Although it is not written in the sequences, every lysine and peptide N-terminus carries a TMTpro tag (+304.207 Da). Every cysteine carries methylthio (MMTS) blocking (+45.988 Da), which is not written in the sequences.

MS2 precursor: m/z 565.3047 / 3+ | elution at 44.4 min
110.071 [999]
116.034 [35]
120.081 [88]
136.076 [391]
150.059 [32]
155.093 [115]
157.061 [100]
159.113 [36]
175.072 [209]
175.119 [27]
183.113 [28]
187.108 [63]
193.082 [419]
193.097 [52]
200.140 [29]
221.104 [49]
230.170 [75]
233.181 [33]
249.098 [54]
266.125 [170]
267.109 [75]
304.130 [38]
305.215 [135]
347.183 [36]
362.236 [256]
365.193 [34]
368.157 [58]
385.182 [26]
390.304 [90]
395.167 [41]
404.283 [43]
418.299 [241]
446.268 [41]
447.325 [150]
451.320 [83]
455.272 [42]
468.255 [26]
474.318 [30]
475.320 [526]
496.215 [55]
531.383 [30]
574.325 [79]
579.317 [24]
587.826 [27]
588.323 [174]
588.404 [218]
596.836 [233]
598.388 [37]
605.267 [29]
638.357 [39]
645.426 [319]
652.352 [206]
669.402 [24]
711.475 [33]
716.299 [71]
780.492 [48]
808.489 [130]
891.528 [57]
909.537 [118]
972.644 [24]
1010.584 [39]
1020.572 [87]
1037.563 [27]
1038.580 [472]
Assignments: 193.082 -> y2, 362.236 -> b1, 475.320 -> b2, 588.404 -> b3, 645.426 -> b4, 808.489 -> b5, 909.537 -> b6, 1038.580 -> b7, 588.323 -> b8(2+), 652.352 -> b9(2+), 175.072 -> y2-18, 891.528 -> b6-18, 1020.572 -> b7-18, 579.317 -> b8-18(2+), 447.325 -> a2, 780.492 -> a5, 1010.584 -> a7, 159.113 -> internal-VS-28, 187.108 -> internal-VS, 249.098 -> internal-EH-18, 266.125 -> internal-HQ, 267.109 -> internal-EH, 365.193 -> internal-HQV, 368.157 -> internal-TEH, 395.167 -> internal-EHQ, 496.215 -> internal-TEHQ, 110.071 -> imm. H, 136.076 -> imm. Y, 305.215 -> intact tag
Sequence: GILGYTEHQVVSS, 99%
Modified residues: only the fixed ones
Formula: C69[13C]7H121N17[15N]2O24
Error: -5.0 ppm
Intensity explained: 73%
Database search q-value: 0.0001
Protein match: Glyceraldehyde-3-phosphate dehydrogenase (GAPDH, P04406)
Position in protein: 272-284
Taxon: Homo sapiens
Neutral mass: 1692.892 Da
Peptide ends: one end was not made by the enzyme
Stretches of unproven order: none

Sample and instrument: Species sampled: Homo sapiens. Sample conditions: strain: LNCaP; material: nuclear lysate. Protease for the digest: trypsin. Precursors were fragmented using HCD; instrument: Orbitrap Exploris 480.